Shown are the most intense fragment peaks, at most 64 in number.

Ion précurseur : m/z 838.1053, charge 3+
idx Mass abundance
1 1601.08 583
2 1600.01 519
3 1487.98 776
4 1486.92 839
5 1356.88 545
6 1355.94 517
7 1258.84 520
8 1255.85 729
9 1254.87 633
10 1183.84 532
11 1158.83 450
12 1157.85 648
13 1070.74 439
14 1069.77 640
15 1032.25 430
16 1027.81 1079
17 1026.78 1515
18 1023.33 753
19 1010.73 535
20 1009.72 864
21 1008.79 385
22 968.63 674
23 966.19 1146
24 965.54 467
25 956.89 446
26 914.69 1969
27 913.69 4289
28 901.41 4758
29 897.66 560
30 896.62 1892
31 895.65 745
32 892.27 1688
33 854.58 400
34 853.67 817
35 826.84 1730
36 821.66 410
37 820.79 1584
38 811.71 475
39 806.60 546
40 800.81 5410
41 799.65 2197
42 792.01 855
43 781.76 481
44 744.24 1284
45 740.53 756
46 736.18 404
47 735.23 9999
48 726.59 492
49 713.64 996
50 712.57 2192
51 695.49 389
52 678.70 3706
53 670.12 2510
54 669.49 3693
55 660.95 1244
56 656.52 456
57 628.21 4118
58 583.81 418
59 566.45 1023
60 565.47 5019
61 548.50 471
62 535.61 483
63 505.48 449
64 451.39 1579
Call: [TMTpro]-YNSALDTNATMINSFNK[TMTpro] (prob. 99%)
Modified residues: a TMTpro tag on the N-terminus and a TMTpro tag on K17 | Chemical formula: C97[13C]14H176N24[15N]4O35S | Calculated monoisotopic mass: 2511.2925 Da | Explained intensity: 83% | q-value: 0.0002 | Protein: Zinc fingers and homeoboxes protein 2 (ZHX2, Q9Y6X8) | Measured neutral mass: 2511.294 Da
Peaks accounted for: 451.39 (y1), 548.50 (y2-17), 565.47 (y2), 566.45 (y2 isotope), 628.21 (b9^2+), 656.52 (y9-18^2+), 669.49 (b3), 678.70 (b10^2+), 695.49 (y3-17), 712.57 (y3), 713.64 (y3 isotope), 735.23 (b11-18^2+), 740.53 (b4), 744.24 (b11^2+), 799.65 (y4), 800.81 (b12^2+), 853.67 (b5), 854.58 (b5 isotope), 892.27 (b14-18^2+), 895.65 (y5-18), 896.62 (y5-17), 897.66 (y5-17 isotope), 901.41 (b14^2+), 913.69 (y5), 914.69 (y5 isotope), 966.19 (y15^2+), 968.63 (b6), 1008.79 (y6-18), 1009.72 (y6-17), 1010.73 (y6-17 isotope), 1026.78 (y6), 1027.81 (y6 isotope), 1069.77 (b7), 1070.74 (b7 isotope), 1157.85 (y7), 1158.83 (y7 isotope), 1183.84 (b8), 1254.87 (b9), 1258.84 (y8), 1355.94 (b10), 1356.88 (b10 isotope), 1486.92 (b11), 1487.98 (b11 isotope), 1600.01 (b12), 1601.08 (b12 isotope)

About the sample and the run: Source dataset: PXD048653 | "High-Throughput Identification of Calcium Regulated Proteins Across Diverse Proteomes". The sample analysed here came from Homo sapiens. Experimental condition: strain: HEK293T; material: cell lysate, soluble fraction after heating; treatment: thermal gradient 42-62 °C (PISA). Proteins were cut into peptides with trypsin. Fragmentation was carried out by CID, with Orbitrap Eclipse as the instrument. Expect fragment mass errors of up to 0.5 m/z.